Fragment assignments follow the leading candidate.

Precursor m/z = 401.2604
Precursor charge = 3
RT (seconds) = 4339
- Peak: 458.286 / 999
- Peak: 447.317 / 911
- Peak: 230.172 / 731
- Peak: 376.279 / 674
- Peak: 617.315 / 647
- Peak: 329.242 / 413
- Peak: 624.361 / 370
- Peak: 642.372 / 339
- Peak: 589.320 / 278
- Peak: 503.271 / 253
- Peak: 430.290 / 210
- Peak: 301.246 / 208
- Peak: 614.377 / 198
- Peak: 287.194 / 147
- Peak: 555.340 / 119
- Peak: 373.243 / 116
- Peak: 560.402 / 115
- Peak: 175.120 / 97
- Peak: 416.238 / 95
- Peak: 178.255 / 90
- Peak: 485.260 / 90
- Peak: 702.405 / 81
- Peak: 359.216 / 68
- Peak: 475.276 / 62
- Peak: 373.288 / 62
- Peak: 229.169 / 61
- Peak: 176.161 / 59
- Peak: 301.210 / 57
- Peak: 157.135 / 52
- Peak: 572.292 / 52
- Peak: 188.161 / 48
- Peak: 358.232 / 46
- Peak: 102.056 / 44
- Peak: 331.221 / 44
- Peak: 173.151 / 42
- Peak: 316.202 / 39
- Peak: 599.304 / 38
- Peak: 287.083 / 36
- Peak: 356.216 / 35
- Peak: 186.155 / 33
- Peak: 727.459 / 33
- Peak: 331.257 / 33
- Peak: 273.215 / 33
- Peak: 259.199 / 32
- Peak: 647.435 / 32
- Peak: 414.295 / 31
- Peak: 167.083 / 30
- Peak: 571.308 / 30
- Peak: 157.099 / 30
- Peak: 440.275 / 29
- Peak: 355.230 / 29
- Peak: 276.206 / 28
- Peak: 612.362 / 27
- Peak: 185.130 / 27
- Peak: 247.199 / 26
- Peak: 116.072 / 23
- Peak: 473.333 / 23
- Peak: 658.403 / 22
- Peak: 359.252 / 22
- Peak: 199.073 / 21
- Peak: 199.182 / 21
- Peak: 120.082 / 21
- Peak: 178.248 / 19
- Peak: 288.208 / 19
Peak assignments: 458.286: b(2), 447.317: y(2), 230.172: tag ion, 376.279: y(1), 329.242: b(1), 624.361: b(4)-H2O, 642.372: b(4), 430.290: a(2), 301.246: a(1), 614.377: a(4), 555.340: b(3), 560.402: y(3), 157.135: int LA-CO, 102.056: imm. E, 727.459: y(5)-NH3, 647.435: y(4), 440.275: b(2)-H2O, 185.130: int LA, 359.252: y(1)-NH3
Match: [+229.1629]-VEPSLAK[+229.1629]
Confidence in the match: 0.98
PTMs: a TMT 6/10/11-plex tag on the N-terminus and a TMT 6/10/11-plex tag on K7
Formula: C49[13C]8H98N10[15N]2O15
Share of listed intensity explained: 64%
Protein: 4-phytase (Dhaf_0453, B8G1Z7)
Position in protein: 89-95
Organism: Desulfitobacterium hafniense
Neutral mass: 1200.759 Da

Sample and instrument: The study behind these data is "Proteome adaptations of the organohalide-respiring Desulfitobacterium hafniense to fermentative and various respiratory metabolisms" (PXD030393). The analysed material came from Desulfitobacterium hafniense DCB-2. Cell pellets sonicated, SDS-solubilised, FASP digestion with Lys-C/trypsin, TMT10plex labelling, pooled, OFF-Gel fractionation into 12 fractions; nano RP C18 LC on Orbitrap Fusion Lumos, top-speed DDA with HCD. The sample: strain: DCB-2; material: cells; extract: OFF-Gel peptide fraction; fraction: 06. Proteolysis was carried out with trypsin. Fragmentation was carried out by HCD, with Orbitrap Fusion Lumos as the instrument.